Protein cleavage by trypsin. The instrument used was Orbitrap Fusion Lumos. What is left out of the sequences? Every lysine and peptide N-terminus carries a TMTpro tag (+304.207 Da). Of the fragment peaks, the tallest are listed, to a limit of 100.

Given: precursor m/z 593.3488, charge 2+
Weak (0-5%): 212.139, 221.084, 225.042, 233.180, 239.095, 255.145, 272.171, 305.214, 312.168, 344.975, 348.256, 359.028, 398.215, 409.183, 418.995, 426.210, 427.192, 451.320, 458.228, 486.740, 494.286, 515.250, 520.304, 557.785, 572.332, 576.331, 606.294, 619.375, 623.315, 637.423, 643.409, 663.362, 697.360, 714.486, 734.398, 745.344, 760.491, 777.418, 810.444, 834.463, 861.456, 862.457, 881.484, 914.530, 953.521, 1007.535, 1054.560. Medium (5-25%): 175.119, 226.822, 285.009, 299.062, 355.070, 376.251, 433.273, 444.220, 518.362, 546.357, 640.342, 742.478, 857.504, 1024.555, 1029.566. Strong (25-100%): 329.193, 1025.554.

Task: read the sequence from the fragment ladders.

Taking the precursor at m/z 593.3488 with its charge of 2+, we get a neutral mass of 1184.683 Da.

y ladder from the C-terminus, baseline water + proton = 19.018:
y1 175.119: +156.101 = R
y2 272.171: +97.052 = P
y3 329.193: +57.022 = G
y4 444.220: +115.027 = perhaps D
y6 640.342: +196.122 = perhaps P + V (order unknown)
y8 810.444: +170.102 = perhaps A + V, or G + L/I (order unknown)
Step from the last y ion to MH+: 375.25 = A with the terminal +304.21

Stepping through the b ions from the N-terminus, beginning from a proton (1.007):
b1 376.251: +375.244 = A with the terminal +304.21
b2 433.273: +57.022 = G
b3 546.357: +113.084 = L/I
b4 643.409: +97.052 = P
b5 742.478: +99.069 = V
b6 857.504: +115.026 = perhaps D
b7 914.530: +57.026 = G
Beyond the last b ion, up to the whole peptide (MH+, less water): 253.15 = perhaps P + R (order unknown)

Reading, N- to C-terminus: AGLPV(115.026 Da)GPR (unresolved stretches are given as masses). Read L as L or I.

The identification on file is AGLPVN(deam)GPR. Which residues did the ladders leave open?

N(deam) weighs 115.027, for the gap of 115.026.
Total: 1184.684 Da calculated, 1184.683 Da from the precursor.

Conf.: 0.99
Ions assigned:
y3	329.193
b3	546.357
b6	857.504
y4	444.220
b2	433.273
b1	376.251
a3	518.362
y1	175.119
y6	640.342
b5	742.478
y4-H2O	426.210
y2-NH3	255.145
y4-NH3	427.192
y3-NH3	312.168
y6-NH3	623.315
a5	714.486
y8	810.444
cleaved tag	305.214
y2	272.171
a1	348.256
b4	643.409
b7	914.530